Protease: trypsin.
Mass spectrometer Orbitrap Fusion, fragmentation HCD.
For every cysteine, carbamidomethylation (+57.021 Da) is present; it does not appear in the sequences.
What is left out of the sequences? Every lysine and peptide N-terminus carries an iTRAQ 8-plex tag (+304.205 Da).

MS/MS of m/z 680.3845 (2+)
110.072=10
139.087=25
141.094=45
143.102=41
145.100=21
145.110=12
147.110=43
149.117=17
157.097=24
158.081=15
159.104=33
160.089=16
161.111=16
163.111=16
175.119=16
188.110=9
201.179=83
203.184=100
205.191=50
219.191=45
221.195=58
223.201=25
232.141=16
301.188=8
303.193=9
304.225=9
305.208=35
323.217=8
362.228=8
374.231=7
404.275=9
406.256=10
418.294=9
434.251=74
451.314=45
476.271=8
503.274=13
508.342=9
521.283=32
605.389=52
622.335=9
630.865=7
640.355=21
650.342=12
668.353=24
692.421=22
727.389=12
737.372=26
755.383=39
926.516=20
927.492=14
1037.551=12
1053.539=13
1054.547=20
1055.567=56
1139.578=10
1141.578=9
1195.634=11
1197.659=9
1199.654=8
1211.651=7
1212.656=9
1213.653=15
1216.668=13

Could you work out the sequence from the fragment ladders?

Precursor neutral mass is 1358.754 Da (m/z 680.3845, charge state 2+).

y series, C-terminal residue first, counted from water plus a proton (19.018):
y1 451.314: +432.296 = K(+304.21)
y2 508.342: +57.028 = G
y3 605.389: +97.047 = P
y4 692.421: +87.032 = S
y6 926.516: +234.095 = possibly A + Y, or F + S, or H + P
Final y -> MH+: 433.25 = E with the terminal +304.21

Stepping through the b ions from the N-terminus, beginning from a proton (1.007):
b1 434.251: +433.244 = E with the terminal +304.21
b2 521.283: +87.032 = S
b3 668.353: +147.070 = F
b4 755.383: +87.030 = S
From the last b ion to the whole peptide (MH+, less water): 586.37 = unidentified residues

The matched peptide is ESFSPGK, calculated mass 1358.766 Da.

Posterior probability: 99%
Fragment annotation: 406.256 a1 | 434.251 b1 | 451.314 y1 | 503.274 b2-H2O | 508.342 y2 | 521.283 b2 | 605.389 y3 | 640.355 a3 | 650.342 b3-H2O | 668.353 b3 | 692.421 y4 | 727.389 a4 | 737.372 b4-H2O | 755.383 b4 | 926.516 y6